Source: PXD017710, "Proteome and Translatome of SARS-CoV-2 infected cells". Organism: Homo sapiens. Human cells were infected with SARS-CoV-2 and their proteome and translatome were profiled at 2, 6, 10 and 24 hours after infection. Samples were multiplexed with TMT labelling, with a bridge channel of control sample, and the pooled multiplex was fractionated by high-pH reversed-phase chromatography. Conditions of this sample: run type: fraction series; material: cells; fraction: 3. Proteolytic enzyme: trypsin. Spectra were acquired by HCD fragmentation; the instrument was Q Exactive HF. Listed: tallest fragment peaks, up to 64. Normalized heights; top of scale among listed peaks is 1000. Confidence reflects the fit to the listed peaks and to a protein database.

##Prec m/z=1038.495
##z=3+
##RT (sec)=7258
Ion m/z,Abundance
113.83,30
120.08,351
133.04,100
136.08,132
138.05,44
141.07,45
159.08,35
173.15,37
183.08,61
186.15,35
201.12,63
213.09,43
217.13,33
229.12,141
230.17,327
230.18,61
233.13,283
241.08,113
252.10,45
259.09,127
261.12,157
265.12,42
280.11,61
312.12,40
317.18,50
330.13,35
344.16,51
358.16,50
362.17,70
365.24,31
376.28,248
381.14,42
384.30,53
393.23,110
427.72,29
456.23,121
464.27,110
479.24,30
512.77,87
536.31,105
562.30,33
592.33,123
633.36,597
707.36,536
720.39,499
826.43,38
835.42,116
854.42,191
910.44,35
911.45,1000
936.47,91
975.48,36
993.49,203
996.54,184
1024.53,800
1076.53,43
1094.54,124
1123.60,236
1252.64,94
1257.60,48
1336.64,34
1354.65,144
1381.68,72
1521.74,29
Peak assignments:
376.28,y(1)
536.31,y(2)
633.36,y(3)
317.18,y(3)^2+
720.39,y(4)
835.42,y(5)
936.47,y(6)
993.49,y(7)
1094.54,y(8)
1257.60,y(9)
1354.65,y(10)
393.23,b(1)
464.27,b(2)
592.33,b(3)
707.36,b(4)
854.42,b(5)
911.45,b(6)
1024.53,b(7)
1123.60,b(8)
1252.64,b(9)
1381.68,b(10)
975.48,y(7)-H2O
1076.53,y(8)-H2O
1336.64,y(10)-H2O
365.24,a(1)
826.43,a(5)
996.54,a(7)
141.07,internal-TG-H2O
159.08,internal-TG
201.12,internal-VE-CO
229.12,internal-VE
233.13,internal-PY-CO
241.08,internal-EE-H2O
259.09,internal-EE
261.12,internal-PY
265.12,internal-YT
312.12,internal-EEA-H2O
330.13,internal-EEA
344.16,internal-PYT-H2O
358.16,internal-VEE
362.17,internal-PYT
120.08,F immonium
133.04,C(cam) immonium
136.08,Y immonium
230.17,cleaved tag
Putative IDs: {"[TMT6plex]-YAQDFGLVEEAC[Carbamidomethyl]FPYTGTDSPC[Carbamidomethyl]K[TMT6plex]": "99%"}
Backbone bonds with an ion: 20 of 22
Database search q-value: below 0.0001
From protein: Dipeptidyl peptidase 1 (CTSC, P53634)
Residues: 310-332
Organism: Homo sapiens
Measured neutral mass: 3112.463 Da
Stretches of unproven order: A11-F13